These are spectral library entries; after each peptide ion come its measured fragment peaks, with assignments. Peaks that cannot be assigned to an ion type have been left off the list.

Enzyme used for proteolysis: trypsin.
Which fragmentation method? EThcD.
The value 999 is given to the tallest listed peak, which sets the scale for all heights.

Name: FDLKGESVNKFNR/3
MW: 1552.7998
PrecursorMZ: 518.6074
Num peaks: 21
512.924 168 precursor-NH3+++
521.307 617 c4
548.306 513 z4
578.327 458 c5
581.808 311 z10++
582.306 314 z10++ isotope
638.349 534 z11++
646.351 247 y11++
662.350 245 z5
695.863 294 z12++
707.372 846 c6
794.400 219 c7
848.447 999 z7
893.469 480 c8
977.490 237 z8
1007.513 402 c9
1034.507 413 z9
1135.605 330 c10
1162.602 267 z10
1282.671 589 c11
1396.713 505 c12
Confidence: 99%

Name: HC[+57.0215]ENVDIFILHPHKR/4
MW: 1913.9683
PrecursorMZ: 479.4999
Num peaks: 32
175.118 109 y1
287.195 232 z2
315.123 204 c2
320.629 171 b5++
329.687 402 z5++
369.631 132 b6-NH3++
378.143 170 b6++
424.253 285 z3
425.915 170 y10+++
434.685 318 b7++
450.779 293 y7++
475.244 440 precursor-NH3++++
516.306 342 z8++
524.315 999 y8++
541.182 238 b4
572.846 197 z9++
580.857 410 y9++
657.278 113 c5
736.916 211 z12++
744.926 166 y12++
746.873 377 c12++
747.374 401 c12++ isotope
755.278 325 b6
772.304 139 c6
801.438 447 z13++
815.403 419 c13++
879.449 464 c14++
879.950 573 c14++ isotope
885.389 292 c7
1032.458 403 c8
1145.542 175 c9
1258.626 369 c10
Confidence: 99%

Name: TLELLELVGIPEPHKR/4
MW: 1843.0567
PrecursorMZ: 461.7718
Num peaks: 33
187.144 42 a2
215.139 88 b2
303.213 68 y2
325.679 59 z5++
344.181 37 b3
344.868 73 y9+++
361.208 50 c3
382.213 106 y6++
382.564 119 y10+++
430.747 73 z7++
438.755 43 y7++
457.268 58 b4
459.257 45 z8++
467.266 999 y8++
516.800 150 y9++
517.302 169 y9++ isotope
543.985 38 y14+++
565.334 50 z10++
573.343 107 y10++
629.854 118 z11++
651.353 166 z5+H
699.390 118 b6
716.416 104 c6
750.948 62 y13++
779.942 126 c14++
780.445 157 c14++ isotope
807.455 76 z14++
807.960 109 z14++ isotope
812.473 203 b7
843.991 125 c15++
928.570 54 c8
985.590 93 c9
1195.715 54 c11
Confidence: 99%